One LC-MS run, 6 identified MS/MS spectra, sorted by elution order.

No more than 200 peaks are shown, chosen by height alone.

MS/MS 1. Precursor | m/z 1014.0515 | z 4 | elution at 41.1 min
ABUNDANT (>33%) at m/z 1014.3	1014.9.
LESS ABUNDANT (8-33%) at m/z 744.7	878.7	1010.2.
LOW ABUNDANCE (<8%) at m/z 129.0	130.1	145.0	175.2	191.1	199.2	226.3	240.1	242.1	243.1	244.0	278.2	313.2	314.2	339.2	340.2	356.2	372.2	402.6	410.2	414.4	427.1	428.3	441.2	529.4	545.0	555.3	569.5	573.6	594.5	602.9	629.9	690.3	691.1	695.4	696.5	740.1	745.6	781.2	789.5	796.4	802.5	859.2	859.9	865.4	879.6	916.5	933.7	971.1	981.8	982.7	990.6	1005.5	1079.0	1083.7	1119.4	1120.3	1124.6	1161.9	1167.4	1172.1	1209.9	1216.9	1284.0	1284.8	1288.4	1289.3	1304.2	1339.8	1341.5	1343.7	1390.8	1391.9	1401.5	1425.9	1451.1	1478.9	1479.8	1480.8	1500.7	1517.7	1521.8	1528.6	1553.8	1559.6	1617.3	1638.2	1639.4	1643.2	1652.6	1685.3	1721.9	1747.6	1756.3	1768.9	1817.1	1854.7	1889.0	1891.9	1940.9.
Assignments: 129.0 = y1-H2O+, 243.1 = b2+, 278.2 = b5++, 356.2 = b3+, 372.2 = y3+, 427.1 = b4+, 555.3 = b5+, 573.6 = b10++, 695.4 = y6+, 740.1 = b13++, 744.7 = y13++, 789.5 = y22+++, 802.5 = b7-H2O+, 859.2 = y24+++, 865.4 = y16++, 971.1 = y18++, 1079.0 = y30+++, 1083.7 = y20++, 1119.4 = y21++, 1120.3 = b31+++, 1124.6 = y31+++, 1209.9 = y33+++, 1284.0 = b24++, 1288.4 = y24++, 1390.8 = y12+, 1391.9 = y12+ M+1, 1478.9 = b13+, 1479.8 = b13+ M+1, 1817.1 = b16+, 1940.9 = y18+
Best hit: IEIAQKHPDIYAVPIKAPKPDAGLPPHMSSRPPEPQK
Conf.: near certain
Also possible: none
PTMs: none; Explained intensity: 23%; Backbone bonds with an ion: 17 of 36; Protein's organism: Mus musculus

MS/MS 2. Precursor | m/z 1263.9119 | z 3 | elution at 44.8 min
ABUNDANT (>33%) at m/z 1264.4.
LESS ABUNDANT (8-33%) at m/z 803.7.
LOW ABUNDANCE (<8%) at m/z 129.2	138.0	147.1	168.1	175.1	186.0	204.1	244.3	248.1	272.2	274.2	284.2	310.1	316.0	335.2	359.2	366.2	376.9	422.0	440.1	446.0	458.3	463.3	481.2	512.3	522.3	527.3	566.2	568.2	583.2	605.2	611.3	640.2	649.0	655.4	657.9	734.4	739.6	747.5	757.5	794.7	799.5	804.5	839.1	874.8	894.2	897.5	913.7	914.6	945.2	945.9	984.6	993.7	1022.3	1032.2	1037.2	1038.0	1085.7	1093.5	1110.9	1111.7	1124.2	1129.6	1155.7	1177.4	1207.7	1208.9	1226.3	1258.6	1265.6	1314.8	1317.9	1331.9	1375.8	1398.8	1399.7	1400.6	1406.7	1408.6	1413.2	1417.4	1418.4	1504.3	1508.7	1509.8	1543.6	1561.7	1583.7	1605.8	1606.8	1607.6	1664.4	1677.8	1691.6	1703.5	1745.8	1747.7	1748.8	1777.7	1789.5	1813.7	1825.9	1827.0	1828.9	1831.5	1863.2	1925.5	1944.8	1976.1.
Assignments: 129.2 = y1-H2O+, 147.1 = y1+, 168.1 = y3++, 248.1 = y2+, 335.2 = y3+, 463.3 = y4+, 649.0 = y11++, 734.4 = y6+, 803.7 = y14++, 839.1 = y15++, 874.8 = y16++, 897.5 = y7+, 1022.3 = b19++, 1177.4 = y33+++, 1317.9 = y25++, 1508.7 = y13+, 1509.8 = y13+ M+1, 1605.8 = y14+, 1606.8 = y14+ M+1
Best hit: MESGYESSERNSSSPVSLDAAPPDSVNVYRDQSTK
Conf.: near certain
Also possible: none
PTMs: none; Explained intensity: 17%; Backbone bonds with an ion: 13 of 34; Protein's organism: Mus musculus

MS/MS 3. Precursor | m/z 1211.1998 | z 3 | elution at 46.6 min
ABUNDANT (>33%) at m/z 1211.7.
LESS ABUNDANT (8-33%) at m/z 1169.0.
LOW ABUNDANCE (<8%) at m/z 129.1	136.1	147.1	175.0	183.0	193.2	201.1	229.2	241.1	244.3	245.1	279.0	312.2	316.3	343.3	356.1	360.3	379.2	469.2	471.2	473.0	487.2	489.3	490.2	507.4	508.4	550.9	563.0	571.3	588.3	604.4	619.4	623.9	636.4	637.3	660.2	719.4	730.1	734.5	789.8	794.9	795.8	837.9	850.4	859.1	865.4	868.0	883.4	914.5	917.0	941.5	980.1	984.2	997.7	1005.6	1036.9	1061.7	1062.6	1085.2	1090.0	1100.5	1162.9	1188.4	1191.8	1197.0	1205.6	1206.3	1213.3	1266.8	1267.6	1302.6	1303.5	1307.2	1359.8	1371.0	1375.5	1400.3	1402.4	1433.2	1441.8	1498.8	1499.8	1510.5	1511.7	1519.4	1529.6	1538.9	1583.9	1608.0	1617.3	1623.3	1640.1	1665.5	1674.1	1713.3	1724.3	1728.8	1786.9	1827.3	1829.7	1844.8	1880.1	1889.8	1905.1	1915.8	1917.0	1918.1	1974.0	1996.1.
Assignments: 129.1 = y1-H2O+, 507.4 = y4+, 636.4 = y5+, 637.3 = y5+ M+1, 914.5 = y7+, 1061.7 = y17++, 1100.5 = y9+, 1162.9 = b30+++, 1205.6 = parent-H2O+++, 1266.8 = b22++, 1302.6 = y11+, 1303.5 = y11+ M+1, 1359.8 = b24++
Best hit: TGYGGGFNERENVEYIEREESDGEYDEFGRK
Conf.: very likely
Also possible: none
PTMs: none; Explained intensity: 11%; Backbone bonds with an ion: 7 of 30; Protein's organism: Mus musculus

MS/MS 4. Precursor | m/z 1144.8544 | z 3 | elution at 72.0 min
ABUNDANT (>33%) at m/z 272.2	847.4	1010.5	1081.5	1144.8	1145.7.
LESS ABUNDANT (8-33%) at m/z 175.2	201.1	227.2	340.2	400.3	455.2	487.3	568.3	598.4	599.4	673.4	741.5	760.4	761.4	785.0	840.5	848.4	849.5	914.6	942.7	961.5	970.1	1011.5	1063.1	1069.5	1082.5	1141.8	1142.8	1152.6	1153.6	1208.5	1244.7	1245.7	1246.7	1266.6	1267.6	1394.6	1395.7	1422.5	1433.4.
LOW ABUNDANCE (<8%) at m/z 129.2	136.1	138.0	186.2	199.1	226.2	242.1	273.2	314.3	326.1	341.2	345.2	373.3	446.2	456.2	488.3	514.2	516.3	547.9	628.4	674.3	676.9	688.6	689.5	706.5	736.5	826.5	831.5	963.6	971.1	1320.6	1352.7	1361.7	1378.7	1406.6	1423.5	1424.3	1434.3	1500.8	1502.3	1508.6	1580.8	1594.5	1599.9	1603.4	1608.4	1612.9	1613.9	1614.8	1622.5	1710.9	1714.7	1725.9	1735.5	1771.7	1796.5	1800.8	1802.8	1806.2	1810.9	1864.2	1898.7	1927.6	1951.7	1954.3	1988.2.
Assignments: 136.1 = Imm-Y, 175.2 = y1+, 201.1 = a2+, 272.2 = y2+, 326.1 = b3+, 400.3 = y3+, 455.2 = b4+, 456.2 = b4+ M+1, 487.3 = y4+, 488.3 = y4+ M+1, 568.3 = b5+, 673.4 = y5+, 674.3 = y5+ M+1, 760.4 = y6+, 761.4 = y6+ M+1, 847.4 = y7+, 848.4 = y7+ M+1, 963.6 = b17++, 1010.5 = y8+, 1011.5 = y8+ M+1, 1081.5 = y9+, 1082.5 = y9+ M+1, 1152.6 = y10+, 1153.6 = y10+ M+1, 1208.5 = b10+, 1266.6 = y11+, 1267.6 = y11+ M+1, 1394.6 = y12+ or b12+, 1433.4 = y25++
Best hit: DIPELPEREEGEGEESELQNAAYSSWSQPR
Conf.: near certain
Also possible: none
PTMs: none; Explained intensity: 45%; Backbone bonds with an ion: 16 of 29; Protein's organism: Mus musculus

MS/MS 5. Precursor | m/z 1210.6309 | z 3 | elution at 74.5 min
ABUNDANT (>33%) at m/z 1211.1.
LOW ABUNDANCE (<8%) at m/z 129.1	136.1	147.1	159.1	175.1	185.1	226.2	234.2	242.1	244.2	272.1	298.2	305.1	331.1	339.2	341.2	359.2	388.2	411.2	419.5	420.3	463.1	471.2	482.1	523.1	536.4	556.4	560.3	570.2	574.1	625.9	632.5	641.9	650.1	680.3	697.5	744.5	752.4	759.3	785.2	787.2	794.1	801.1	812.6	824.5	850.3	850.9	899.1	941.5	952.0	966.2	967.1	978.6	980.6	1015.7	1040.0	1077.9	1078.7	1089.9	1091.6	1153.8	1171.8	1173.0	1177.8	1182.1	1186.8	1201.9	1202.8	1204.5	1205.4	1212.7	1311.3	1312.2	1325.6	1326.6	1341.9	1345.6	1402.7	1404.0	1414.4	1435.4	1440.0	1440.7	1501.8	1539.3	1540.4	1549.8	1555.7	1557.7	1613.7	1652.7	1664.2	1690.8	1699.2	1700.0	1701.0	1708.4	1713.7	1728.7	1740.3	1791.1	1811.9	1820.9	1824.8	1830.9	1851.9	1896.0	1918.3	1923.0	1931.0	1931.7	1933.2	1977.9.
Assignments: 129.1 = y1-H2O+, 147.1 = y1+, 234.2 = y2+, 244.2 = a3+, 272.1 = b3+, 305.1 = y3+, 331.1 = a4+, 341.2 = b4-H2O+, 359.2 = b4+, 420.3 = y4+, 471.2 = b9++, 680.3 = b7-NH3+, 697.5 = b7+, 744.5 = b14++, 752.4 = y7+, 794.1 = b23+++, 801.1 = b15++, 824.5 = y15++, 850.9 = b16++, 899.1 = b17++, 941.5 = b9+, 966.2 = y18++, 978.6 = y27+++, 980.6 = y9+, 1015.7 = y19++, 1091.6 = y30+++, 1325.6 = b25++, 1345.6 = y25++, 1402.7 = y26++, 1440.0 = b27++, 1699.2 = b32++, 1700.0 = b16+, 1701.0 = b16+ M+1, 1896.0 = b18+, 1931.0 = y18+
Best hit: IGTSPLKEDKEAFAIVPVSPAEVRDLDFANDASK
Conf.: near certain
Also possible: none
PTMs: none; Explained intensity: 17%; Backbone bonds with an ion: 18 of 33; Protein's organism: Mus musculus

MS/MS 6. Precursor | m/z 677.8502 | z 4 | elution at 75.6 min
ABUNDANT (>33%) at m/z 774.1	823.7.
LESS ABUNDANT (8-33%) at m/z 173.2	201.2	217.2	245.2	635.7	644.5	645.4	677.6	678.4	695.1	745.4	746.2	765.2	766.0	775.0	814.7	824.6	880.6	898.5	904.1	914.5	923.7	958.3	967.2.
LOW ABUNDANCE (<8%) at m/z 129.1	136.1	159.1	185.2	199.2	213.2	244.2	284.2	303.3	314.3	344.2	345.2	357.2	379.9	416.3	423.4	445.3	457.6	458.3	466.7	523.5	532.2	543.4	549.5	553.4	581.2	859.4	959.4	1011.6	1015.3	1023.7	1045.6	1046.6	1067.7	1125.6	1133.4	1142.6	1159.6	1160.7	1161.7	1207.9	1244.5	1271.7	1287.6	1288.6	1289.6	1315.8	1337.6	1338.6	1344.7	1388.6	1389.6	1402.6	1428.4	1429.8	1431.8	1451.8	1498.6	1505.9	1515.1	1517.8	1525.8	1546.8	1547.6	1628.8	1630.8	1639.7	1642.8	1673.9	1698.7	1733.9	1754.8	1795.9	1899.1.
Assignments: 129.1 = y1-H2O+, 217.2 = a2+, 245.2 = b2+, 303.3 = y2+, 344.2 = b3+, 416.3 = y3+, 445.3 = b4+, 549.5 = y14+++, 553.4 = y4+, 644.5 = y10++, 645.4 = b6-H2O+ or y17+++, 695.1 = y11++, 745.4 = y12++, 765.2 = y13-H2O++, 774.1 = y13++, 814.7 = y14-H2O++, 823.7 = y14++, 898.5 = y7+, 914.5 = y16-H2O++, 923.7 = y16++, 958.3 = y17-H2O++ or y17-NH3++, 967.2 = y17++, 1023.7 = y18++, 1142.6 = y9-NH3+, 1159.6 = y9+, 1160.7 = y9+ M+1, 1287.6 = y10+, 1288.6 = y10+ M+1, 1546.8 = y13+
Best hit: MLVTMSLSSLVGTTQNFSEEHLRK
Conf.: near certain
Also possible: none
PTMs: none; Explained intensity: 57%; Backbone bonds with an ion: 16 of 23

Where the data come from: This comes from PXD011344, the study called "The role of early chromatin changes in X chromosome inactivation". The sample was taken from Mus musculus. The study examines the order of chromatin and transcription changes during X chromosome loss of activity, induced by doxycycline-driven Xist expression in female mouse embryonic stem cells. To find HDAC3 interaction partners, anti-FLAG immunoprecipitations from endogenously 3xFLAG-tagged HDAC3 cells were compared with untagged parental cells by label-free mass spectrometry, in five replicates each. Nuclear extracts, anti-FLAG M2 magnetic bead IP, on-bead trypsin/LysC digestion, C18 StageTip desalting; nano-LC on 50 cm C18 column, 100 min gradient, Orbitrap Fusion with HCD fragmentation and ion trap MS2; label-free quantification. Sample conditions: strain: TX1072 female embryonic stem cell line or derived clone; material: embryonic stem cell nuclear extract; extract: anti-FLAG immunoprecipitation, on-bead digest. The proteins had been digested by trypsin. Instrument: Orbitrap Fusion (fragmentation by HCD). Expect fragment mass errors of up to 0.5 m/z.